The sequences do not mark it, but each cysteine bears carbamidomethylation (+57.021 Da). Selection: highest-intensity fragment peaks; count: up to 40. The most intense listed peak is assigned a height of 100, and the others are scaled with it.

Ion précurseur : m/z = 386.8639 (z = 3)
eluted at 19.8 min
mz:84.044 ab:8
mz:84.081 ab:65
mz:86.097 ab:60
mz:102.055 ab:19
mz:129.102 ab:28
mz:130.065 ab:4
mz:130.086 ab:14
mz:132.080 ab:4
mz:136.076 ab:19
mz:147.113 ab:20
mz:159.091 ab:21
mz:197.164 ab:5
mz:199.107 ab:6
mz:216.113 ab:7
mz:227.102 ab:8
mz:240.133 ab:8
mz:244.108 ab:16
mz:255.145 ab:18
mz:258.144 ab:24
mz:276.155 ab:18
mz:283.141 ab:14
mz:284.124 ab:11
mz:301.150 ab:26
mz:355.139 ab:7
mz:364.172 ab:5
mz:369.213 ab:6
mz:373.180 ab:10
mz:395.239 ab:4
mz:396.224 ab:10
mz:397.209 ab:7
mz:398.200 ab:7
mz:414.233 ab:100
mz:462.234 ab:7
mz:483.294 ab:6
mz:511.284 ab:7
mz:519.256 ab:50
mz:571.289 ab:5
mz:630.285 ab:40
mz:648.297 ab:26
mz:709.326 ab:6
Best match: KGDLPEGWEK - very high, 99%
Modified residues: none | Chemical formula: C52H79N13O17 | Error: -1.6 ppm | Share of listed intensity explained: 87% | Bond coverage: 7 of 9 | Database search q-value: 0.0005 | From protein: Transketolase (SMACR_04018, A0A8S8ZPE7) | Residues: 336-345 | Taxon: Sordaria macrospora | Precursor neutral mass: 1157.570 Da
Marked peaks: 84.044 (imm(E-H2O)), 84.081 (imm(K-NH3)), 86.097 (imm(L/I)), 102.055 (imm(E)), 129.102 (y1-H2O), 130.086 (y1-NH3), 147.113 (y1), 159.091 (imm(W)), 199.107 (b4-NH3++), 216.113 (GW-CO internal), 227.102 (PE internal), 244.108 (GW internal), 258.144 (y2-H2O), 276.155 (y2), 283.141 (b3-H2O), 284.124 (b3-NH3), 301.150 (b3), 364.172 (y6-H2O++), 373.180 (y6++), 396.224 (b4-H2O), 397.209 (b4-NH3), 414.233 (b4), 462.234 (y3), 483.294 (a5), 511.284 (b5), 519.256 (y4), 630.285 (y5-H2O), 648.297 (y5)

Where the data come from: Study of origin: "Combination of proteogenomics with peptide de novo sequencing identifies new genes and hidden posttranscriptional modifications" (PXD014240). Taxon: Sordaria macrospora. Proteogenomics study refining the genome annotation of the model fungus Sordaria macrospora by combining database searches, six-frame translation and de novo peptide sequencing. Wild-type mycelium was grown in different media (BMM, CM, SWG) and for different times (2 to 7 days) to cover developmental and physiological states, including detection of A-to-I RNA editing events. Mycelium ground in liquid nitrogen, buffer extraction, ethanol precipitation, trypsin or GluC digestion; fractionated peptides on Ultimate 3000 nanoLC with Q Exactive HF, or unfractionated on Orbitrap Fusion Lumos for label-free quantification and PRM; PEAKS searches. Sample details: strain: R19027 (wild type); genotype: wild type; genome: PRJNA391581; material: mycelium; time: 7 days; medium: BMM liquid medium; method: trypsin digestion, pH 8. Proteins were cut into peptides with trypsin.